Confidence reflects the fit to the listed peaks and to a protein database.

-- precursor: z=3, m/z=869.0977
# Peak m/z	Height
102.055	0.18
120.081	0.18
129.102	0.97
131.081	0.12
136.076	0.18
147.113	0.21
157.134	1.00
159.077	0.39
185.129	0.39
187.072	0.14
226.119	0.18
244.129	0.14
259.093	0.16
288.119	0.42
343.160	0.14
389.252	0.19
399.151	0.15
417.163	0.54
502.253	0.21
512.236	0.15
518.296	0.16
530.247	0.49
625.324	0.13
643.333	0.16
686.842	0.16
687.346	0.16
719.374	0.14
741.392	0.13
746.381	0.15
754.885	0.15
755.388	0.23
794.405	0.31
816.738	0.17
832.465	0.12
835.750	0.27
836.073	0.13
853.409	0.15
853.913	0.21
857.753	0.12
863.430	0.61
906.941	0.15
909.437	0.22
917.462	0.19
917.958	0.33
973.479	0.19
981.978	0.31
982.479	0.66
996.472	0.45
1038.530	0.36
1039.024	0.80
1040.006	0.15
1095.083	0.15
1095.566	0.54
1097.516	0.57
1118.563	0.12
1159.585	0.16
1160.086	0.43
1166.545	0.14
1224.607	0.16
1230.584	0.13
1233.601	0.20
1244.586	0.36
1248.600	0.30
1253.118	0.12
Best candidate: TGEELIEKFADKFTSDFEENKK, probability 0.99
Modified residues: none | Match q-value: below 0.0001 | Protein match: Small ribosomal subunit protein eS17 (rps17e, Q6LZP7) | Taxon: Methanococcus maripaludis | Measured neutral mass: 2604.271 Da
Matched peaks: 102.055 is imm E; 120.081 is imm F; 129.102 is y1-H2O+; 131.081 is a2+; 147.113 is y1+; 159.077 is b2+; 187.072 is int GE; 244.129 is int DK; 259.093 is int EE; 288.119 is b3+; 389.252 is y3+; 399.151 is b4-H2O+; 417.163 is b4+; 502.253 is a5+; 512.236 is b5-H2O+; 518.296 is y4+; 530.247 is b5+; 625.324 is b6-H2O+; 643.333 is b6+; 686.842 is y11++; 687.346 is y11++ isotope; 746.381 is b13-NH3++; 754.885 is b13++; 755.388 is b13++ isotope; 794.405 is y6+; 853.409 is y14++; 853.913 is y14++ isotope; 863.430 is precursor-NH3+++; 909.437 is y7+; 917.462 is y15++; 917.958 is y15++ isotope; 981.978 is y16++; 982.479 is y16++ isotope; 996.472 is y8+; 1038.530 is y17++; 1039.024 is y17++ isotope; 1097.516 is y9+; 1118.563 is b10+; 1159.585 is y19++; 1160.086 is y19++ isotope; 1233.601 is b11+; 1244.586 is y10+

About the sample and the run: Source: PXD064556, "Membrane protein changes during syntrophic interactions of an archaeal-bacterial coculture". Organisms in this study: Nitratidesulfovibrio vulgaris str. Hildenborough and Methanococcus maripaludis S2. The sample: treatment: monoculture; material: whole cells; medium: CCMA medium, anaerobic, 37 °C; time: stationary phase. enzyme=trypsin. Spectra were recorded on Orbitrap Exploris 480 using HCD fragmentation.